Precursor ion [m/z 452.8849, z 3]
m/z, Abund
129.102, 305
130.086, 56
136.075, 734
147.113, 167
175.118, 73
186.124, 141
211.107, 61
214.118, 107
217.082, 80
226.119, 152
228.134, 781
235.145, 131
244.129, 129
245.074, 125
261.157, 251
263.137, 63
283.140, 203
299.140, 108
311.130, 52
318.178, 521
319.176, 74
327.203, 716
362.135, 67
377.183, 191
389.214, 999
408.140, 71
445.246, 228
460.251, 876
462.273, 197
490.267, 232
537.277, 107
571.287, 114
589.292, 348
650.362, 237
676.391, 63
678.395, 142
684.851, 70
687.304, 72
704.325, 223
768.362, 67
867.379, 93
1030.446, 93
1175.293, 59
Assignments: y1 = 147.113; y2 = 261.157; y3 = 318.178; y4 = 389.214; y5 = 460.251; y6 = 589.292; y7 = 704.325; y8 = 867.379; y9 = 1030.446; b2 = 228.134; b3 = 327.203; b4 = 490.267; b6 = 768.362; y1-H2O = 129.102; y1-NH3 = 130.086; y2-NH3 = 244.129; y6-H2O = 571.287; y7-NH3 = 687.304; b2-NH3 = 211.107; a4 = 462.273; int NV-CO = 186.124; int NV = 214.118; int VY-CO = 235.145; int VY = 263.137; int NVY = 377.183; int YN(+0.98)E = 408.140; Imm-Y = 136.075
Suggested sequence: INVYYN(+0.98)EAAGNK
How sure: 99%
PTMs: deamidation on N6
Formula: C60H89N15O21
Precursor error: -2.1 ppm
Matched intensity: 81%
Cleavages seen: 10 of 11
Precursor neutral mass: 1355.633 Da

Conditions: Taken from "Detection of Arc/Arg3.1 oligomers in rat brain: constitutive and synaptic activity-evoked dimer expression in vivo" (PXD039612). This sample is of Rattus norvegicus origin. Enzyme: trypsin. These are HCD spectra acquired on Orbitrap Exploris 480.